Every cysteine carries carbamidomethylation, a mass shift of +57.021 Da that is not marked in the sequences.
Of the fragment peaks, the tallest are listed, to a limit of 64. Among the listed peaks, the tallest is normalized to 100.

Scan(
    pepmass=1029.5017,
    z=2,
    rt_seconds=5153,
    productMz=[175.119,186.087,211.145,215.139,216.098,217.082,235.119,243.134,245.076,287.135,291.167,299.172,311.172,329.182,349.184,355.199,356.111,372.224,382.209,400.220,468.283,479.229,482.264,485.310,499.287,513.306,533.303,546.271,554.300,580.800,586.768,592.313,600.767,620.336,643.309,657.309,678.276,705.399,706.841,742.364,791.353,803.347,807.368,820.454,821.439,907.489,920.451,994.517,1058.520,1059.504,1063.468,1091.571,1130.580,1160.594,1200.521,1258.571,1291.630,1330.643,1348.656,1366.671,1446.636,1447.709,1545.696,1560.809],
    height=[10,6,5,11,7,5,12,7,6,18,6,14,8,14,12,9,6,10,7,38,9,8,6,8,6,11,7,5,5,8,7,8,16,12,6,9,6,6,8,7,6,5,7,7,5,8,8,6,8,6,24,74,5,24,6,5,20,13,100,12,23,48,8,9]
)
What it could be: {"LTNALVGMS[Phospho]PSSSLSALSSR": 0.99}
PTMs: phosphorylation on S9; Formula: C82H145N24O33PS; Error: +1.2 ppm; Cleavages seen: 14 of 19; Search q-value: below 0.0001; Taxon: Mus musculus; Observed mass: 2056.989 Da
Peak identities: 175.119 [y1]; 186.087 [int NA]; 215.139 [b2]; 216.098 [int TN]; 287.135 [int TNA]; 299.172 [int NAL]; 311.172 [b3-H2O]; 329.182 [b3]; 349.184 [y3]; 372.224 [a4]; 382.209 [b4-H2O]; 400.220 [b4]; 485.310 [a5]; 513.306 [b5]; 533.303 [y5]; 580.800 [y12-H3PO4 2+]; 620.336 [y6]; 820.454 [y8]; 907.489 [y9]; 994.517 [y10]; 1091.571 [y11]; 1160.594 [y12-H3PO4]; 1258.571 [y12]; 1291.630 [y13-H3PO4]; 1348.656 [y14-H3PO4]; 1446.636 [y14]; 1447.709 [y15-H3PO4]; 1545.696 [y15]; 1560.809 [y16-H3PO4]

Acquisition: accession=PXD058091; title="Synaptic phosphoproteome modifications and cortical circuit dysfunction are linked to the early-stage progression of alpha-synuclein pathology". The sample was taken from Mus musculus. The sample: strain: C57; material: sensorimotor cortex homogenate; treatment: monomeric alpha-synuclein (control); time: 3 months post-injection; extract: phosphopeptide enrichment (PolyMAC). Proteolytic enzyme: trypsin. How were the spectra acquired? On Orbitrap Fusion Lumos, using HCD.